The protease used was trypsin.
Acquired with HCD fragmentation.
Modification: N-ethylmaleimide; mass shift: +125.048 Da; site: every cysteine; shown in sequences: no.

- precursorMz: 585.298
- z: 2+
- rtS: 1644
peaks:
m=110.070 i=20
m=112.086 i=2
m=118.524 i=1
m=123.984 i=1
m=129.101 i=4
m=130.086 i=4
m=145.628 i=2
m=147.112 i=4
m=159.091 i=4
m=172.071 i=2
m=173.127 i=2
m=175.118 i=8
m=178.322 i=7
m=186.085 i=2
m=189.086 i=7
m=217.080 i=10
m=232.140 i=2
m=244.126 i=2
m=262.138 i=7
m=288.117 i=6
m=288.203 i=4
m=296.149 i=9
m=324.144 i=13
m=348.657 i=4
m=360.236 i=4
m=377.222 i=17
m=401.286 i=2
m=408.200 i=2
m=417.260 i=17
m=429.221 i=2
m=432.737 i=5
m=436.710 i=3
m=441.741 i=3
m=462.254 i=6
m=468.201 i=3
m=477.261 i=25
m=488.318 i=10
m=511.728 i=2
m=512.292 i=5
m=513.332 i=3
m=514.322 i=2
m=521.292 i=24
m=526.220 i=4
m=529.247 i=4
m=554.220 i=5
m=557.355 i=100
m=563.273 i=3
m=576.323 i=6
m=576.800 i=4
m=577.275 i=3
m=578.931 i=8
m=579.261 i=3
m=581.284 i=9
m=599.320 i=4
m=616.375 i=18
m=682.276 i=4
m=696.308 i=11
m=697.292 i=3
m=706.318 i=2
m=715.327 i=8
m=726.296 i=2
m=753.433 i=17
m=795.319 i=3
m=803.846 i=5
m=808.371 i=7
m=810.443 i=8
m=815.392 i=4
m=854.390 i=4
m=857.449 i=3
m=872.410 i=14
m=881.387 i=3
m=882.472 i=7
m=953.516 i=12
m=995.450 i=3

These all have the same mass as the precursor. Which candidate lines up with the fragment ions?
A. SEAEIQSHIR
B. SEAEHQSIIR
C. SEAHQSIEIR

B, peptide SEAEHQSIIR.

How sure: 99%
Peak identities:
477.26 → y8 2+
110.07 → Imm-H
616.38 → y5
753.43 → y6
377.22 → y6 2+
953.52 → y8
488.32 → y4
217.08 → b2
175.12 → y1
882.47 → y7
189.09 → a2
288.12 → b3
554.22 → b5
432.74 → y7-H2O 2+
526.22 → a5
288.20 → y2
682.28 → b6
441.74 → y7 2+
401.29 → y3
112.09 → Imm-R-NH3